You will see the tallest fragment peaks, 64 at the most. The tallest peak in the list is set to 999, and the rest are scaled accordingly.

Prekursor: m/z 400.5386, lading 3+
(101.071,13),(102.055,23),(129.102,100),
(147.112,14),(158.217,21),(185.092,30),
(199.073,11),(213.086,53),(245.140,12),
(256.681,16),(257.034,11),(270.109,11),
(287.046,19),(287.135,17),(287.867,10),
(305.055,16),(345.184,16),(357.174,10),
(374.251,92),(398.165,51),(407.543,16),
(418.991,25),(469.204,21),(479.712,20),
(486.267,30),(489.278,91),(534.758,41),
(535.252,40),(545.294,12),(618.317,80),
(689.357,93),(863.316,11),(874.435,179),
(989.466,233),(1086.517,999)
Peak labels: 147.112 y1 +K; 374.251 y3 +AR; 489.278 y4 +D; 245.140 y4(2+); 618.317 y5 +E; 689.357 y6 +A; 345.184 y6(2+); 874.435 y8 +GQ; 989.466 y9 +D; 1086.517 y10 +P; 129.102 y1-18; 534.758 y10-18(2+); 535.252 y10-17(2+); 185.092 PD-28 internal; 213.086 PD internal; 270.109 PDG internal; 398.165 PDGQ internal; 469.204 PDGQA internal; 101.071 Imm-Q; 102.055 Imm-E
Ranked matches:
1. IPDGQAEDARK (very strong, 99%)
Modified residues: none
Molecular formula: C49H82N16O19
Theoretical neutral mass: 1198.5942 Da
Error: -0.2 ppm
Backbone bonds with an ion: 8 of 10
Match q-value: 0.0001
From protein: Lactaldehyde dehydrogenase (aldA, P25553)
Residues: 38-48
Taxon: Escherichia coli
Observed mass: 1198.594 Da

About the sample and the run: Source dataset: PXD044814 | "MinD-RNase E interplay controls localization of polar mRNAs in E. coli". The sample was obtained from Escherichia coli. Experimental condition: strain: chi1488 (minicell-producing); material: minicells (cell poles); extract: anti-GFP pull-down of MS2-GFP-bound RNA, on-bead tryptic digest. Digestion: trypsin. Analysis was carried out on Q Exactive Plus. These are deconvoluted peaks, so an ion of higher charge, the precursor included, can appear at its 1+ m/z.